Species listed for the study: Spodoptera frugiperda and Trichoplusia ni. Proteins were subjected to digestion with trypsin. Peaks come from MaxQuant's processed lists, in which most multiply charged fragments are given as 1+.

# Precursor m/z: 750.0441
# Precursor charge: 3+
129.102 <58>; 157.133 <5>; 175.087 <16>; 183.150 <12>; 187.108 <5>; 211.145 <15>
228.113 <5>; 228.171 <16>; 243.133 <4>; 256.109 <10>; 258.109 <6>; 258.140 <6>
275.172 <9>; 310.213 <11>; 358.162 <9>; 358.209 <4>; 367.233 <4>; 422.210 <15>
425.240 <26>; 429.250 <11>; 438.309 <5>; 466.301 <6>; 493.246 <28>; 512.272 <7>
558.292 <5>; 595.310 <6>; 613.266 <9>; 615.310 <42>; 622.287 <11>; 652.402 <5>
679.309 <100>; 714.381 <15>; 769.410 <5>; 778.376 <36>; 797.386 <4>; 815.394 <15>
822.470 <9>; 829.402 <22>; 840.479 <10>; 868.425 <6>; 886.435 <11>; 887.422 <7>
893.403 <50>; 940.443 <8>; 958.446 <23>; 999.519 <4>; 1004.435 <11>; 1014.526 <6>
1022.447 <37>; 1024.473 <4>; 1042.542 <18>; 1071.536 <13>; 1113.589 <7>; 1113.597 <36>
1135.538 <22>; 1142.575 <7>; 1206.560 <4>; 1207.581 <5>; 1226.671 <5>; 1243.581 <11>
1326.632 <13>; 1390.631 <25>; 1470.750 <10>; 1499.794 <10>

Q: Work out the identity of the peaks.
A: [(275.172, "y2"), (422.210, "y3"), (493.246, "y4"), (622.287, "y5"), (679.309, "y6"), (778.376, "y7"), (893.403, "y8"), (1022.447, "y9"), (1135.538, "y10"), (1206.560, "y11"), (228.171, "b2"), (438.309, "b4"), (652.402, "b6"), (840.479, "b8"), (1113.597, "b10"), (1226.671, "b11"), (1470.750, "b13"), (129.102, "y1-H2O"), (358.209, "y3-CH4SO"), (429.250, "y4-CH4SO"), (558.292, "y5-CH4SO"), (615.310, "y6-CH4SO"), (714.381, "y7-CH4SO"), (829.402, "y8-CH4SO"), (958.446, "y9-CH4SO"), (1004.435, "y9-H2O"), (1071.536, "y10-CH4SO"), (1142.575, "y11-CH4SO"), (1390.631, "y12-H2O"), (211.145, "b2-NH3"), (822.470, "b8-H2O"), (243.133, "internal-LE"), (258.109, "internal-GEA"), (310.213, "internal-PLV"), (358.162, "internal-LED"), (425.240, "internal-PLVD"), (512.272, "internal-PLVDS")]

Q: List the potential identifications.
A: VKPLVDSTW[Oxidation]ALEDVGEAM[Oxidation]QK
ID confidence: strong

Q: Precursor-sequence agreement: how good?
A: The theoretical value, m/z 750.0437, yields a relative error of +0.5 ppm.

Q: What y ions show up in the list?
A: y2, y3, y4, y5, y6, y7, y8, y9, y10 and y11.